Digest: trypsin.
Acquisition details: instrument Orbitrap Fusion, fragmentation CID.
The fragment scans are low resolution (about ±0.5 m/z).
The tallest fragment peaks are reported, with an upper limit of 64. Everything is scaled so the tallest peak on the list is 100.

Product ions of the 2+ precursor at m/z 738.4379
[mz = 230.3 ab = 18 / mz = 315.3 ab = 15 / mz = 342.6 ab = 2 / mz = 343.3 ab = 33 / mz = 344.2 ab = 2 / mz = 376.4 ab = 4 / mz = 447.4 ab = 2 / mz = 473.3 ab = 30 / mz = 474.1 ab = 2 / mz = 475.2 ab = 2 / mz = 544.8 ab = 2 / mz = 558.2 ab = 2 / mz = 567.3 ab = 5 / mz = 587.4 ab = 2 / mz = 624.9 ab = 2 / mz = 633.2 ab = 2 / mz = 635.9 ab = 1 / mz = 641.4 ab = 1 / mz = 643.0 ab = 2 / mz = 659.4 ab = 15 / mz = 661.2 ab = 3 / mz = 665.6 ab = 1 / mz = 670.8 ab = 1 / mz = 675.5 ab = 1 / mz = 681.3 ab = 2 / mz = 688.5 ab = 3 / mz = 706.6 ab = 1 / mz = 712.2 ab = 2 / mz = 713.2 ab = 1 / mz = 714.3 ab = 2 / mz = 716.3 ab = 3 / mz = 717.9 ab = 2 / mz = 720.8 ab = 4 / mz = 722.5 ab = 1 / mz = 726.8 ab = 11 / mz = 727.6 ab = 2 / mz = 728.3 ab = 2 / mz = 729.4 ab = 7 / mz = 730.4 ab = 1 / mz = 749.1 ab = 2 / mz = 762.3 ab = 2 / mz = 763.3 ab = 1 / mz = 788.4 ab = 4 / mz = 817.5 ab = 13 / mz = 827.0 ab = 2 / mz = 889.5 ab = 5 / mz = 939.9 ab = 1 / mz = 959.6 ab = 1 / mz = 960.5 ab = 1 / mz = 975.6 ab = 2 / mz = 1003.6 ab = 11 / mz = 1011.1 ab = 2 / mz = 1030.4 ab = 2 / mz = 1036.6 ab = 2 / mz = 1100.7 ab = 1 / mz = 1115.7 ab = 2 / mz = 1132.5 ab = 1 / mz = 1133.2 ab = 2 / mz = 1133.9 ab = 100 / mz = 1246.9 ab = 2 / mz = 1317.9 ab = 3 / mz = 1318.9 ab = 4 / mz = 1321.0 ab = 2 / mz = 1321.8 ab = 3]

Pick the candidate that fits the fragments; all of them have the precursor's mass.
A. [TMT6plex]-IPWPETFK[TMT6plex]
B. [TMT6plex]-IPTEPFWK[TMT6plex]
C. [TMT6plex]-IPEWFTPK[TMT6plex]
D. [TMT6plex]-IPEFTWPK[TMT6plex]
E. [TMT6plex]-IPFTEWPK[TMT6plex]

Option: E; peptide: [TMT6plex]-IPFTEWPK[TMT6plex]. Tally of matched b and y ions: 6 for A, 7 for B, 8 for C, 11 for D and 14 for E.

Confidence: confident, 99%
Fragment assignments: a1 at 315.3, b1 at 343.3, y1 at 376.4, y2 at 473.3, y7 2+ at 567.3, b3 at 587.4, y3 at 659.4, b4 at 688.5, y4 at 788.4, b5 at 817.5, y5 at 889.5, b6 at 1003.6, b7 at 1100.7, y7 at 1133.9